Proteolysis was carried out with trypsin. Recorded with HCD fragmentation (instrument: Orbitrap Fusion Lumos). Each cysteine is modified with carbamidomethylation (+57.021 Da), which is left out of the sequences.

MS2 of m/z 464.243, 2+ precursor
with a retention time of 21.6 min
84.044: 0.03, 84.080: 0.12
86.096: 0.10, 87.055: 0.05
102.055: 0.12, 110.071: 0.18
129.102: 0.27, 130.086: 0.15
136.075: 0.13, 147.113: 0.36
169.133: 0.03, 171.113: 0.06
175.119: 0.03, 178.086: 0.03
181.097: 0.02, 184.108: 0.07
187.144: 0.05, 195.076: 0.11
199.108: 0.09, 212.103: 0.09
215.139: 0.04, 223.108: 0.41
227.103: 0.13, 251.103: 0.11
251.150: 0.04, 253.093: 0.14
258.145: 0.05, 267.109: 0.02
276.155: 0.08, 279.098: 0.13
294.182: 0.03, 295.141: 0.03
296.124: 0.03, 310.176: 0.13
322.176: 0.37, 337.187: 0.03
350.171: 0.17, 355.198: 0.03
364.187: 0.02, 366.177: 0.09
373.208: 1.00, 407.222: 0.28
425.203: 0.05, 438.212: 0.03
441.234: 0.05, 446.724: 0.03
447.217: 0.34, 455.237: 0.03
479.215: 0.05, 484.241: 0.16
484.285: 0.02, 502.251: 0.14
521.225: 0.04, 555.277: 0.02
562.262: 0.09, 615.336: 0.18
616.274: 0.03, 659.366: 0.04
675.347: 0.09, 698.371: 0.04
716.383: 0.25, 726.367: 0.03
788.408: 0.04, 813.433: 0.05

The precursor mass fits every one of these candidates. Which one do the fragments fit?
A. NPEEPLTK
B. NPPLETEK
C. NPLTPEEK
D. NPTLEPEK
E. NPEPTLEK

NPTLEPEK, option D. b and y ion matches: 5 for A, 6 for B, 7 for C, 10 for D and 6 for E.

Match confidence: 99%
Ion assignments:
147.11 y1
276.16 y2
373.21 y3
502.25 y4
615.34 y5
716.38 y6
813.43 y7
407.22 y7++
212.10 b2
555.28 b5
129.10 y1-H2O
130.09 y1-NH3
258.15 y2-H2O
355.20 y3-H2O
484.24 y4-H2O
698.37 y6-H2O
195.08 b2-NH3
295.14 b3-H2O
296.12 b3-NH3
87.06 a1
184.11 a2
455.24 precursor-H2O++
171.11 int PT-CO
181.10 int PT-H2O
187.14 int TL-CO
199.11 int PT
215.14 int TL
227.10 int EP
441.23 int PTLE
84.04 imm(E-H2O)
84.08 imm(K-NH3)
86.10 imm(L/I)
102.06 imm(E)
Likely interfering peptide: SYLHDYK/2 at m/z 463.22, with b2 251.10, y2 310.18, b3 364.19, y3 425.20, y4 562.26, b5 616.27, y5 675.35